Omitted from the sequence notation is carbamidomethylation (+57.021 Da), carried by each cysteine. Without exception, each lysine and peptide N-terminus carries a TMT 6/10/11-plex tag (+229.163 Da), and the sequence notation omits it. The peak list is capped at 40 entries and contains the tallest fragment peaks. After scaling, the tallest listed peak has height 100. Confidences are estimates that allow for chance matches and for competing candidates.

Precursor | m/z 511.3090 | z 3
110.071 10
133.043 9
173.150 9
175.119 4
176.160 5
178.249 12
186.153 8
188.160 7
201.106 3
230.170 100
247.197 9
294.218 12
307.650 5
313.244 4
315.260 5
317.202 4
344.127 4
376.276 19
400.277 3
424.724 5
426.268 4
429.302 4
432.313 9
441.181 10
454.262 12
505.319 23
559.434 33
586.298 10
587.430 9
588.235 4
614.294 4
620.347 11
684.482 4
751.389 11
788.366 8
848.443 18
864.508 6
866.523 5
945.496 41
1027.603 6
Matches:
  KPPMDEK (prob. 0.99)
Elemental formula: C60[13C]12H121N12[15N]3O18S; Precursor error: +0.2 ppm; Bond coverage: 6 of 6; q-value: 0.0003; Measured neutral mass: 1530.905 Da
Ions assigned:
376.276: y1
505.319: y2
620.347: y3
751.389: y4
848.443: y5
424.724: y5++
945.496: y6
587.430: b1
294.218: b1++
684.482: b2
1027.603: b5
559.434: a1
344.127: internal-PMD
441.181: internal-PPMD
230.170: whole tag

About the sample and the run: Organism of origin: Homo sapiens. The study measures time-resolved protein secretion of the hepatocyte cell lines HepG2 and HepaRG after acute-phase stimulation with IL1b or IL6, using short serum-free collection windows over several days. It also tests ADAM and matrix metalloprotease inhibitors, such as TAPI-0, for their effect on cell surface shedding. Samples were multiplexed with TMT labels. The sample: material: secretome (cell culture supernatant). Digested with trypsin. Instrument | Q Exactive.